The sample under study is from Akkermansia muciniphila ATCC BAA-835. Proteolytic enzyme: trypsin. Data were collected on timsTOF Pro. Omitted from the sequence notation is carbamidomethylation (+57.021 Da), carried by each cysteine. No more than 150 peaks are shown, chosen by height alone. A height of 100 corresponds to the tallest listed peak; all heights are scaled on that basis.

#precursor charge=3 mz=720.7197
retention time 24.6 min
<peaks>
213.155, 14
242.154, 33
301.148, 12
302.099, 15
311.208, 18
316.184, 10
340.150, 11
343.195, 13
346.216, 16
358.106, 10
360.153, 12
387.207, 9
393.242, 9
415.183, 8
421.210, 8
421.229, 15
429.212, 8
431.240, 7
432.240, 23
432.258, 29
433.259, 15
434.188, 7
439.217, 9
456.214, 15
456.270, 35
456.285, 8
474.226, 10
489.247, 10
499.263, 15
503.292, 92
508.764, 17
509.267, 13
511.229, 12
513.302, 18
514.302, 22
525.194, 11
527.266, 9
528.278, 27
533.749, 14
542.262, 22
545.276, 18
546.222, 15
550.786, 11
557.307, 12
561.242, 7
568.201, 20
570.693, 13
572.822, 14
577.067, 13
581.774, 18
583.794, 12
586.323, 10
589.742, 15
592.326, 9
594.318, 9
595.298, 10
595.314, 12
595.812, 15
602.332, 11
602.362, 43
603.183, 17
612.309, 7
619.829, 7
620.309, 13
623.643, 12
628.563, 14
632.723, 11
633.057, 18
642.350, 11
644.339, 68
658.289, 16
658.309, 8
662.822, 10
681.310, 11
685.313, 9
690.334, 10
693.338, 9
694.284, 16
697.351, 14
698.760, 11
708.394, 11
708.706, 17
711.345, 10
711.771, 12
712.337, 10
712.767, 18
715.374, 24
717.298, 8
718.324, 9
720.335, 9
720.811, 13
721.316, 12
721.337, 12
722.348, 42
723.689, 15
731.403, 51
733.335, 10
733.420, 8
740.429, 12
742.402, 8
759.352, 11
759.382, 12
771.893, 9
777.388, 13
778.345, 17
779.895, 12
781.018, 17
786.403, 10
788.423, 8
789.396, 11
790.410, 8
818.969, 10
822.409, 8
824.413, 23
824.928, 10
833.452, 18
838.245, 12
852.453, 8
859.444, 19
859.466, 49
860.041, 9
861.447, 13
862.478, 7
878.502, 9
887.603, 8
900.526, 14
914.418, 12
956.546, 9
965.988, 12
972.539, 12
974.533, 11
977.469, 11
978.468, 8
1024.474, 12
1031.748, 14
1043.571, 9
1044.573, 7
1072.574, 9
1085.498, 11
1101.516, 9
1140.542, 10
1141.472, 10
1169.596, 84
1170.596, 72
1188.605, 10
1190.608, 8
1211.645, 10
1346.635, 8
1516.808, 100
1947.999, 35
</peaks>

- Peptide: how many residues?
  Number of residues: 21.

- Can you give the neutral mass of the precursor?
  Applying (m/z − 1.00728) × 3 yields 2159.137 Da.

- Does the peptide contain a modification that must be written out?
  None to report.

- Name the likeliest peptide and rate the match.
  VISGVGMPQFTAIQEVASVAR
Conf.: almost certain, 99%
Alternatives: n/a

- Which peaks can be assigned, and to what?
  213.155: b2
301.148: int(SGVG)
421.229: y8-H2O++
432.258: y4
433.259: y4 isotope
456.285: b5
503.292: y5
513.302: b6
572.822: y11++
602.362: y6
644.339: b7
731.403: y7
824.413: y15++
859.466: y8
965.988: y19-NH3++
972.539: y9
1043.571: y10
1044.573: y10 isotope
1188.605: b12
1516.808: y14
1947.999: y19

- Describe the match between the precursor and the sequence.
  The calculated value is m/z 720.7209, and the resulting error is -1.7 ppm.